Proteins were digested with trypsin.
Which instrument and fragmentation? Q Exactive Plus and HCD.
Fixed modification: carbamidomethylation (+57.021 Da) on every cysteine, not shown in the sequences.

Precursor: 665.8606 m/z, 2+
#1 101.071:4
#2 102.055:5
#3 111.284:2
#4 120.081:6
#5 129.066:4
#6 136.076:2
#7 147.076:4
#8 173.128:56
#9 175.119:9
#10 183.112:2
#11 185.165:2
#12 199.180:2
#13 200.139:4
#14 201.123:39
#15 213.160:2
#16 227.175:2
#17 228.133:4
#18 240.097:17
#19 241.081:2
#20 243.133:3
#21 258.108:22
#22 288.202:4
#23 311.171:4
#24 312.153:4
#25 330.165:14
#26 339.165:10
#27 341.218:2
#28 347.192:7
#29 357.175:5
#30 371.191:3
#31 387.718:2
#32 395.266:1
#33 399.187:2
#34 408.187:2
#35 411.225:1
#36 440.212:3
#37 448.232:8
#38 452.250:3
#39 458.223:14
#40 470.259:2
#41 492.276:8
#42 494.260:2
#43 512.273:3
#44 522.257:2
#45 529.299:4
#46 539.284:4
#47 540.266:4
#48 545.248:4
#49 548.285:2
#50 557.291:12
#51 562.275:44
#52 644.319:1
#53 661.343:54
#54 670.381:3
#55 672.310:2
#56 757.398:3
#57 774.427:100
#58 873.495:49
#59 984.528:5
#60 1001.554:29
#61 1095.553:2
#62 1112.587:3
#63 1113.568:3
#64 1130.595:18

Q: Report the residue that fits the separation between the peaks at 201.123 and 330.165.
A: Subtraction gives 129.042, which matches the residue mass of glutamate (E) (129.043).

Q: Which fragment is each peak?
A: 175.119 is y1 +R | 288.202 is y2 +L | 448.232 is y3 +C | 562.275 is y4 +N | 661.343 is y5 +V | 774.427 is y6 +L | 387.718 is y6++ | 873.495 is y7 +V | 1001.554 is y8 +Q | 1130.595 is y9 +E | 201.123 is b2 +SL | 330.165 is b3 +E | 458.223 is b4 +Q | 557.291 is b5 +V | 670.381 is b6 +L | 545.248 is y4-NH3 | 644.319 is y5-NH3 | 757.398 is y6-NH3 | 984.528 is y8-NH3 | 1112.587 is y9-H2O | 1113.568 is y9-NH3 | 183.112 is b2-H2O | 312.153 is b3-H2O | 440.212 is b4-H2O | 539.284 is b5-H2O | 540.266 is b5-NH3 | 173.128 is a2 | 529.299 is a5 | 185.165 is int(VL-CO) | 200.139 is int(QV-CO) | 213.160 is int(VL) | 228.133 is int(QV) | 240.097 is int(EQ-H2O) | 243.133 is int(LE) | 258.108 is int(EQ) | 339.165 is int(EQV-H2O) | 341.218 is int(QVL) | 357.175 is int(EQV) | 371.191 is int(LEQ) | 470.259 is int(LEQV) | 101.071 is immonium Q | 102.055 is immonium E

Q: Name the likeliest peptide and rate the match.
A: SLEQVLVNCLR [0.99]

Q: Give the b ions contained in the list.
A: b2, b3, b4, b5 and b6.

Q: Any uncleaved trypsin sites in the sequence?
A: None.